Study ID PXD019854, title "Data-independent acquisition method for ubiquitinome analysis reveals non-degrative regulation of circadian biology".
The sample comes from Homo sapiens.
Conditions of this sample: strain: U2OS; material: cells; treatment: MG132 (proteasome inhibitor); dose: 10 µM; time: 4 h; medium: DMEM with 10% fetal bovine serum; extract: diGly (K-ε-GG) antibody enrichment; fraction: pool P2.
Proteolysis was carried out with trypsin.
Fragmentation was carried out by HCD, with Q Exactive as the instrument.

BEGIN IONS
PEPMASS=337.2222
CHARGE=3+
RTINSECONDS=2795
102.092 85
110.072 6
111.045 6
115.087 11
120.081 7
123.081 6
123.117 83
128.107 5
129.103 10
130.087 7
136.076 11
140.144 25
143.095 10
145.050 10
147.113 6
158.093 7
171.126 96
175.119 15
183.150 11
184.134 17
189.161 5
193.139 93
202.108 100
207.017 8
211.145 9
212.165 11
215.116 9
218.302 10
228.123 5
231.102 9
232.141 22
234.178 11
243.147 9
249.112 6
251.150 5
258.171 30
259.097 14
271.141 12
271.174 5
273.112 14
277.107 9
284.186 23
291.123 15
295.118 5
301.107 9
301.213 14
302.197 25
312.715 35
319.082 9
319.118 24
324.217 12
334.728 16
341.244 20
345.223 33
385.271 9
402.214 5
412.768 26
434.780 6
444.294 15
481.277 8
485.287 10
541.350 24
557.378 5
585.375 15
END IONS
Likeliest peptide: LK[GG]PLVIGR, high, 90%
Calculated monoisotopic mass: 1008.6444 Da
Precursor error: +0.4 ppm
Matched intensity: 10%
Backbone bonds with an ion: 5 of 7
From protein: Tigger transposable element-derived protein 5 (TIGD5, Q53EQ6)
Species: Homo sapiens
Observed mass: 1008.645 Da
Residues the ladder does not order: L1-P3
What each peak is:
y1: 175.119
y2: 232.141
y3: 345.223
y4: 444.294
y5: 557.378
y1-NH3: 158.093
y2-NH3: 215.116
b5-H2O^2+: 324.217